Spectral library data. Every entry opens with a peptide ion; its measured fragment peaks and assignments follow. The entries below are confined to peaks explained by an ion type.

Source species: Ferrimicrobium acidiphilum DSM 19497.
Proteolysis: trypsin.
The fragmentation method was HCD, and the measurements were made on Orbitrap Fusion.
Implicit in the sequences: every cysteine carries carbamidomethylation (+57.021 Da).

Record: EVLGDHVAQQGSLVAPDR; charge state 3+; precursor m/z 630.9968
175.119 10 y1
186.087 13 int(QG)
201.124 32 a2
211.108 5 b2-18
229.119 16 b2
310.115 3 int(GDH)
324.193 4 b3-18
370.173 5 y3-17
387.199 35 y3
409.184 3 int(GDHV)
458.237 75 y4
462.749 5 y9-18(2+)
466.236 4 b9-18(2+)
526.780 3 y10-18(2+)
530.266 6 b10-18(2+)
539.271 6 b10(2+)
557.305 100 y5
558.777 8 b11-18(2+)
567.782 7 b11(2+)
602.294 15 b12-18(2+)
625.322 4 precursor-17(3+)
633.302 4 b6-18
651.314 4 b6
658.834 5 b13-18(2+)
659.336 6 b13-18(2+)+i
670.389 37 y6
732.369 10 b7-18
738.374 3 y14-17(2+)
750.379 6 b7
757.421 25 y7
766.882 5 y15-17(2+)
775.392 8 y15(2+)
796.428 5 y8-18
803.405 23 b8-18
814.442 48 y8
821.420 13 b8
823.425 13 y16-17(2+)
831.933 28 y16(2+)
832.433 35 y16(2+)+i
925.480 5 y9-17
931.464 18 b9-18
942.499 11 y9
949.474 19 b9
1059.522 4 b10-18
1070.554 3 y10
1077.534 5 b10
1116.550 4 b11-18
1117.538 3 b11-17
1134.555 4 b11
1141.594 8 y11
1203.572 19 b12-18
1221.586 10 b12
1316.656 5 b13-18
1334.661 4 b13
Match probability: 0.99

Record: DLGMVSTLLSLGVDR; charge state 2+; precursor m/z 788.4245
201.123 7 a2
286.141 33 b3
389.187 6 a4
417.183 21 b4
446.238 17 y4
516.251 14 b5
559.324 8 y5
646.353 30 y6
759.439 40 y7
799.399 6 b8-18
872.521 19 y8
973.569 20 y9
1060.604 100 y10
1159.674 51 y11
1347.738 12 y13
Match probability: 0.99

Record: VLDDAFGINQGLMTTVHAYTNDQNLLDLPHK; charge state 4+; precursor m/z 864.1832
185.165 40 a2
213.159 33 b2
302.098 12 int(DDA)
381.226 44 y3
415.186 13 int(LDDA)
443.216 14 b4
449.165 12 int(DDAF)
486.254 13 a5
494.310 39 y4
514.250 18 b5
530.802 14 y9-17(2+)
609.339 49 y5
661.322 14 b6
718.341 19 b7
722.421 67 y6
831.424 27 b8
835.499 23 y7
875.111 30 y23(3+)
931.821 18 y25(3+)
939.479 17 y16(2+)
949.550 28 y8
980.825 38 y26(3+)
1040.524 41 y18(2+)
1097.544 14 y19-17(2+)
1106.051 68 y19(2+)
1122.551 36 b21-18(2+)
1162.595 19 y20(2+)
1182.575 13 y21-17(2+)
1191.105 100 y21(2+)
1244.598 19 b23-17(2+)
1255.128 17 y22(2+)
1312.151 42 y23(2+)
1407.724 18 y12
1470.764 18 y26(2+)
1778.866 14 y15
Match probability: 0.99